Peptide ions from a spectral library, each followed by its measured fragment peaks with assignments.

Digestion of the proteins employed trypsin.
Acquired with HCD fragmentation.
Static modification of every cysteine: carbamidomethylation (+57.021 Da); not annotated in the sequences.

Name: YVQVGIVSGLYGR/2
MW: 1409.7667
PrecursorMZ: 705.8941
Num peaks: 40
101.07 53 Imm-Q
102.06 9
120.08 11
129.10 9
136.08 83 Imm-Y
143.12 33
171.11 38
175.12 10 y1
182.13 6
183.11 10
185.17 12 internal-IV-28
200.14 21 internal-VQ-28
213.16 12 internal-IV
215.14 6
228.13 23 internal-VQ
235.14 67 a2
243.13 7
263.14 26 b2
285.16 6 internal-QVG
300.16 27
335.19 7
353.22 10
381.21 7
391.20 47 b3
395.20 6 y3
413.24 9
565.31 15 y5
565.82 15 y11-18(2+)
652.34 36 y6
751.41 50 y7
812.38 8
864.49 15 y8
865.51 6
883.42 19
921.52 100 y9
996.50 10
1020.58 49 y10
1035.49 7
1131.62 9 y11-17
1148.64 22 y11
Match confidence: confident

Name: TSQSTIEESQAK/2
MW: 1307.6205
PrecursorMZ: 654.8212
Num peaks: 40
92.14 17
101.07 100 Imm-Q
101.70 11
110.07 15
110.85 11
129.07 13
129.10 16 y1-18
131.60 13
136.08 13
143.08 14
147.11 22 y1
161.09 24 a2
171.08 36 b2-18
175.12 14
182.08 18
189.09 24 b2
198.09 15 internal-SQ-18
199.07 20
216.10 31 internal-SQ
218.15 16 y2
239.01 14
258.11 16
263.99 13
299.13 13 b3-18
309.12 15
327.13 12
354.15 13
433.24 28 y4
562.28 18 y5
581.34 23
599.16 17
691.33 57 y6
726.00 13
770.61 13
804.41 29 y7
905.45 27 y8
906.47 18
992.49 57 y9
1103.49 17
1244.92 17
Match confidence: confident

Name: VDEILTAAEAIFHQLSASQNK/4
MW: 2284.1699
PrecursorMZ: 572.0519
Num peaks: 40
173.09 36 internal-TA
187.14 20
197.13 22
201.09 47 internal-AE
215.10 58 b2
243.13 20 internal-EI
245.08 62 internal-DE
261.16 47 y2
272.13 26 internal-AAE
285.13 49 internal-FH
340.23 22
344.14 100 b3
358.16 24 internal-DEI
413.19 22 internal-FHQ
457.23 39 b4
476.25 51 y4
506.76 42 y9(2+)
506.84 20
512.24 24
540.27 25
566.92 35
580.29 76 y10(2+)
625.32 20
634.31 75 y6
653.35 40 b6-18
672.36 59 y12(2+)
728.37 41 y13-17(2+)
736.88 46 y13(2+)
747.40 50 y7
748.40 22
772.90 28
797.44 24
807.91 29 y15(2+)
856.27 26
858.44 46 y16(2+)
875.46 55 y8
1012.53 33 y9
1013.52 26 b10
1159.57 27 y10
2155.59 29
Match confidence: confident

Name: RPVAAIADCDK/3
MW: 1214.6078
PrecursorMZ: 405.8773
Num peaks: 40
86.10 100 Imm-L/I
102.06 2
110.07 4
119.08 5
120.08 7
129.10 10 y1-18
130.09 6 y1-17
133.04 7 Imm-C(cam)
133.06 3
136.08 3
147.11 10 y1
157.11 5
157.13 6 internal-AI-28
175.12 3
185.06 3
185.13 3 internal-AI
187.07 4 internal-AD
215.14 3
226.12 2
254.16 4 b2
262.14 12 y2
272.17 5
276.07 9 internal-DC
300.08 3
347.10 3 internal-ADC
353.23 9 b3
396.27 9 a4
422.17 20 y3
424.27 26 b4
450.28 3
462.13 3 internal-ADCD
467.31 34 a5
495.30 67 b5
537.20 19 y4
568.27 3
580.39 8 a6
608.24 40 y5
608.38 8 b6
721.32 5 y6
738.35 3
Match confidence: confident